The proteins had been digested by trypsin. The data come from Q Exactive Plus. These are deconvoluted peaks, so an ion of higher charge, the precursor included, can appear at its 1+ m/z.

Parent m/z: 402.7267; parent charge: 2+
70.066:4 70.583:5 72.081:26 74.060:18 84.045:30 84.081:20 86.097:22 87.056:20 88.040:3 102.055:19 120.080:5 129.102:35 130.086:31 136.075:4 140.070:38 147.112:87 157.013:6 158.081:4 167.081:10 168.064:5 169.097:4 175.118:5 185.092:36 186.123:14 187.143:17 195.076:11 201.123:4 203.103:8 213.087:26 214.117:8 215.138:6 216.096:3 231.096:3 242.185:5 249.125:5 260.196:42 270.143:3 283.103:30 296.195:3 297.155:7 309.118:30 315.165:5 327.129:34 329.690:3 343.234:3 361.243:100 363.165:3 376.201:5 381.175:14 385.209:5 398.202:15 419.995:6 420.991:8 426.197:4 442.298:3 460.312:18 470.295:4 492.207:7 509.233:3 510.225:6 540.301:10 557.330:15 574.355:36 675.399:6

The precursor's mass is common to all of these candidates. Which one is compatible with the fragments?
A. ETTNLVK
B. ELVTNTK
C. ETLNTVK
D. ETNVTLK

Chosen: D (ETNVTLK). How many b and y ions does each candidate match? 4 for A, 2 for B, 4 for C and 7 for D.

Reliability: 0.99
Explained peaks:
V immonium: 72.081
T immonium: 74.060
E-18 immonium: 84.045
K-17 immonium: 84.081
L/I immonium: 86.097
N immonium: 87.056
a1: 102.055
y1-18: 129.102
y1-17: 130.086
y1: 147.112
NV-28 internal: 186.123
TL-28 internal: 187.143
VT internal: 201.123
a2: 203.103
b2-18: 213.087
NV internal: 214.117
TL internal: 215.138
TN internal: 216.096
b2: 231.096
y2-18: 242.185
y2: 260.196
TNV-18 internal: 297.155
TNV internal: 315.165
b3-18: 327.129
y6-17(2+): 329.690
y3-18: 343.234
y3: 361.243
b4-18: 426.197
y4-18: 442.298
y4: 460.312
y5-17: 557.330
y5: 574.355
y6: 675.399